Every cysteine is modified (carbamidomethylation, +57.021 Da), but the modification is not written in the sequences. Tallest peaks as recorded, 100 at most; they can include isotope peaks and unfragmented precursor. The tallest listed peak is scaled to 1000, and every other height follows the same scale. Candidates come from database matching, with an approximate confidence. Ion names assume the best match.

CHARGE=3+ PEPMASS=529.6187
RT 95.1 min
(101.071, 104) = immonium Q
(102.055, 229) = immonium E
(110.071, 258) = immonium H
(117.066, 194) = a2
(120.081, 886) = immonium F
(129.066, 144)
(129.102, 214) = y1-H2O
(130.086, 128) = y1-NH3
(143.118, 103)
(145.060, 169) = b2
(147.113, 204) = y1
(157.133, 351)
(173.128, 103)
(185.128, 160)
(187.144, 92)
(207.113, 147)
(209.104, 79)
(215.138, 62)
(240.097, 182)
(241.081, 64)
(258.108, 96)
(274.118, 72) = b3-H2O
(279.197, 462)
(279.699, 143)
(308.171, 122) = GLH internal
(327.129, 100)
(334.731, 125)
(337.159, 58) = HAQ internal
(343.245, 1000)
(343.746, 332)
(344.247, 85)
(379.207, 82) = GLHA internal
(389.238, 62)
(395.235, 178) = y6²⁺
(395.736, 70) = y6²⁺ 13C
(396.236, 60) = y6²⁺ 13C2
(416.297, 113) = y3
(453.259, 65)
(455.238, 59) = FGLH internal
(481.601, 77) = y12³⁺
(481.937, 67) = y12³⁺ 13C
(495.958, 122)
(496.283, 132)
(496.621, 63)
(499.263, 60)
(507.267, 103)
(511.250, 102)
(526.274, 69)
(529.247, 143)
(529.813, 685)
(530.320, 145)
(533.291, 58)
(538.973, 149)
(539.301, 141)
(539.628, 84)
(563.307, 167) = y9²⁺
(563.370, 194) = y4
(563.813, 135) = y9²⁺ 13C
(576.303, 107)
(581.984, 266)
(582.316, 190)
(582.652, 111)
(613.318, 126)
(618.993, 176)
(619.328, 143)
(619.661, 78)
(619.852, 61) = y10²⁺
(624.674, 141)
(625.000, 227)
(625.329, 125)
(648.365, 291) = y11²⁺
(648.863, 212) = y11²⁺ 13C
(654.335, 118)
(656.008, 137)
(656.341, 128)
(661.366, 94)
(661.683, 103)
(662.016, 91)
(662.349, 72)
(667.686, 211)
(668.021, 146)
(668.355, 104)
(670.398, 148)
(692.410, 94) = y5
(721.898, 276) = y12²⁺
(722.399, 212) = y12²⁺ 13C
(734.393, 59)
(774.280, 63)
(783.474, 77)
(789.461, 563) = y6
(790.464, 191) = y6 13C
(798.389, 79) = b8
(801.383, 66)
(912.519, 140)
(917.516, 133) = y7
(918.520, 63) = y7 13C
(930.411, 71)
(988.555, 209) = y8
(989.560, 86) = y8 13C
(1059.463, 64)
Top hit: GSFGLHAQPEFLRK (confidence 99%)
Mods: none; Chemical formula: C73H111N21O19; Monoisotopic mass: 1585.8365 Da; Matched intensity: 40%; Protein: Membrane-associated phosphatidylinositol transfer protein 3 (PITPNM3, Q9BZ71); Species: Homo sapiens; Residues the ladder does not order: G1-S2, L12-R13

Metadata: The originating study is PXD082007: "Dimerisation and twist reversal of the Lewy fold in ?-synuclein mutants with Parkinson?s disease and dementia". Source organism: Homo sapiens. The sample: material: brain; extract: sarkosyl-insoluble fraction; clinical group: Parkinson's disease; method: label-free LC-MS/MS, Q Exactive Plus. Digestion protease: trypsin. Fragmentation used: HCD.